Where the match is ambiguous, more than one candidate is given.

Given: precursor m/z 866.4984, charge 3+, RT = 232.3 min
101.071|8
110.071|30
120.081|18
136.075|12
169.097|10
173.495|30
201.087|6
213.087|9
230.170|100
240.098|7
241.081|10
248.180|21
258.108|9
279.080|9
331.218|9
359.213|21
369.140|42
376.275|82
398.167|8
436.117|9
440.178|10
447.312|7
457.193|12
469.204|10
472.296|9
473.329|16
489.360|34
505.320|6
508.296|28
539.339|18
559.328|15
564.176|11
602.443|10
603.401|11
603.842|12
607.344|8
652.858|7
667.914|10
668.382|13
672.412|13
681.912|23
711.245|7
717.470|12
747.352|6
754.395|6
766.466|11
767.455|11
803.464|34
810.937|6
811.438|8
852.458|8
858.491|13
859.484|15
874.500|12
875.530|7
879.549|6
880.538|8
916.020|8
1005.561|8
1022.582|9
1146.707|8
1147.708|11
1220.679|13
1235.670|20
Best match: (tmt)-EISLWFK(tmt)PEELVEYK(tmt)
Match confidence: confident, 99%
Other contenders: none in contention
Elemental formula: C116[13C]12H196N21[15N]3O32
Calculated monoisotopic mass: 2596.4761 Da
Precursor error: -1.1 ppm
Backbone bonds with an ion: 12 of 14
Neutral mass: 2596.473 Da
Residues the ladder does not order: P8-E10
Marked peaks:
y1+	376.275
y2+	539.339
y3+	668.382
y4+	767.455
y5+	880.538
y8+	1235.670
b1+	359.213
b2+	472.296
b3+	559.328
b4+	672.412
b5+	858.491
b6+	1005.561
b7++	681.912
b10++	859.484
b11++	916.020
a1+	331.218
imm. F	120.081
imm. Y	136.075
whole tag	230.170

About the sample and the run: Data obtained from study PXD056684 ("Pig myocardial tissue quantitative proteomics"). Taxon: Sus scrofa domesticus. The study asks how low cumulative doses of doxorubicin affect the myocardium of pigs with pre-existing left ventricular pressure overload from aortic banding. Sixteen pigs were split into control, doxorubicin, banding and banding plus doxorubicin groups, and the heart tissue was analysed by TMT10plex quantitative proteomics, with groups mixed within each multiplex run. Sample conditions: strain: Large White; material: myocardial tissue. The sample was digested using trypsin. Spectra were recorded on Orbitrap Fusion using HCD fragmentation.